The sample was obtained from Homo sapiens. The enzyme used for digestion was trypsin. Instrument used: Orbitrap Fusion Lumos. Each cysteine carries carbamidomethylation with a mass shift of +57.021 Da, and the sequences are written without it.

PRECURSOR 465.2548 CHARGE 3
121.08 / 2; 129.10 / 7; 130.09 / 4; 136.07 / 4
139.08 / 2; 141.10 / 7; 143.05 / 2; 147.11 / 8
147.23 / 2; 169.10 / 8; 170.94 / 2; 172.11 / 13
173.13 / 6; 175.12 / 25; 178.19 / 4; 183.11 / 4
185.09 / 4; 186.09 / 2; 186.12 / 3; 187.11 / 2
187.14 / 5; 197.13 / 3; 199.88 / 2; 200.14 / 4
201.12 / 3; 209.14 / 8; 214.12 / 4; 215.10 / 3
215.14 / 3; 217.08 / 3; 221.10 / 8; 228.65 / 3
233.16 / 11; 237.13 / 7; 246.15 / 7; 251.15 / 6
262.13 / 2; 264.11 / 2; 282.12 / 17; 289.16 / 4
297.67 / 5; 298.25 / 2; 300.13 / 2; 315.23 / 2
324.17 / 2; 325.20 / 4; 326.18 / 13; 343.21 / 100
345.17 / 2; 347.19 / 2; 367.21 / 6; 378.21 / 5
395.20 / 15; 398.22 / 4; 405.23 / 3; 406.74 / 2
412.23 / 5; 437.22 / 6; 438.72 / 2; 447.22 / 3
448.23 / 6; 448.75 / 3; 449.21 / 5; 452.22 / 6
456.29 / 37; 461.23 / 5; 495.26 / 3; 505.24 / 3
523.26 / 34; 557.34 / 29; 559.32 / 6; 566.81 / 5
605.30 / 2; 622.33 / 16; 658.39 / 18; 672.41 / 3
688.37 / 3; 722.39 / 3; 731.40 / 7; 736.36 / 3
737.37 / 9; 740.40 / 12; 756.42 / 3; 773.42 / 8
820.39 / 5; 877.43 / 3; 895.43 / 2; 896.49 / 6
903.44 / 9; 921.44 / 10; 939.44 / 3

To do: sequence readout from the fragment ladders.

The 3+ precursor at m/z 465.2548 corresponds to a neutral mass of 1392.743 Da.

The y-ion series, read from the C-terminus, with a start of 19.018 (water plus a proton):
y1 175.12: +156.10 = R
y2 246.15: +71.03 = A
y3 343.21: +97.06 = P
y4 456.29: +113.08 = L/I
y5 557.34: +101.05 = T
y6 658.39: +101.05 = T
Intact peptide (MH+) less the final y ion: 735.36 = a gap, left open

Start at 1.007 (a proton) and follow the b series from the N-terminus:
b(n) 282.12: +281.11 = a gap, left open
b(n) 395.20: +113.08 = L/I
b(n) 523.26: +128.06 = Q
b(n) 622.33: +99.07 = V

Across the two ladders, b 622.33 to the complement of y 658.39: 114.04 = N

These steps get as far as <281.11>LQVNTTLPAR, leaving the gaps open. Each L may be isoleucine.

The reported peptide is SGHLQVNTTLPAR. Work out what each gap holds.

281.11: SGH, 281.112 by calculation
Whole peptide: calculated 1392.747 Da, measured 1392.743.

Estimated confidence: confident
Matched peaks: 141.10 (internal PA-CO) | 169.10 (internal PA) | 172.11 (y3^2) | 175.12 (y1) | 186.12 (internal VN-CO) | 187.14 (internal TL-CO) | 197.13 (internal TL-H2O) | 214.12 (internal VN) | 215.14 (internal TL) | 228.65 (y4^2) | 246.15 (y2) | 251.15 (internal HL) | 262.13 (b5^2) | 264.11 (b3-H2O) | 282.12 (b3) | 325.20 (y3-H2O) | 326.18 (y3-NH3) | 343.21 (y3) | 367.21 (a4) | 378.21 (y7-NH3^2) | 395.20 (b4) | 456.29 (y4) | 461.23 (b9-NH3^2) | 495.26 (a5) | 505.24 (b5-H2O) | 523.26 (b5) | 557.34 (y5) | 605.30 (b6-NH3) | 622.33 (b6) | 658.39 (y6) | 820.39 (b8-NH3) | 921.44 (b9-NH3)